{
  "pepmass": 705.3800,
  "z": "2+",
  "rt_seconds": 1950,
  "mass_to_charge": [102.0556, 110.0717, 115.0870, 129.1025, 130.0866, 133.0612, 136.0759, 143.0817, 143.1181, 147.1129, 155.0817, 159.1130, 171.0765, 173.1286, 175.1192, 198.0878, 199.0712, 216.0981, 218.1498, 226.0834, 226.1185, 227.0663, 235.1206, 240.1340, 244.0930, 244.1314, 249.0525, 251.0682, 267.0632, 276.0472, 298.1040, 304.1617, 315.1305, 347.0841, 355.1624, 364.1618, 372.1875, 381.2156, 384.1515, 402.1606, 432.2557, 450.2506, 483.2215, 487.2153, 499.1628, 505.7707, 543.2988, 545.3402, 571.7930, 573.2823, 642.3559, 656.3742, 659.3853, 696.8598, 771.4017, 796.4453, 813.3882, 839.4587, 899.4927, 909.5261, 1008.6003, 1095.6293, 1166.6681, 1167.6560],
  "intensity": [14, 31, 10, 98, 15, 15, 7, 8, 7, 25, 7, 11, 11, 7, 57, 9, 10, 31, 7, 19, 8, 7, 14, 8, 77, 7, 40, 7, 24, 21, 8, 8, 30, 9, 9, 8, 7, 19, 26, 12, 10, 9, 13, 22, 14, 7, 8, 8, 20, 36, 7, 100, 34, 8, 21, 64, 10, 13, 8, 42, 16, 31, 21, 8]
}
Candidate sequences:
1. NEASVLHNLKER (99%)
Mods: none
Elemental formula: C59H100N20O20
Calculated monoisotopic mass: 1408.7423 Da
Error: +2.2 ppm
Intensity explained: 45%
Matched peaks: b(2) (244.0930) | y(6) (796.4453) | y(1) (175.1192) | y(7) (909.5261) | y(5) (659.3853) | imm(H) (110.0717) | y(9) (1095.6293) | a(2) (216.0981) | b(3) (315.1305) | b(4)-H2O (384.1515) | y(10) (1166.6681) | b(2)-H2O (226.0834) | y(8) (1008.6003) | imm(E) (102.0556) | b(5)-H2O (483.2215) | b(4) (402.1606) | y(3) (432.2557) | y(2) (304.1617) | prec-NH3^2+ (696.8598) | b(3)-NH3 (298.1040) | y(4) (545.3402) | b(2)-NH3 (227.0663) | y(5)-NH3 (642.3559)

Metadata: The sample under study is from Homo sapiens. Experimental condition: material: colon mucosa biopsy (sigmoid); clinical group: ulcerative colitis (non-inflamed tissue); method: nanoLC C18, Q Exactive Plus, positive DDA, label-free. Peptide fragmentation: HCD.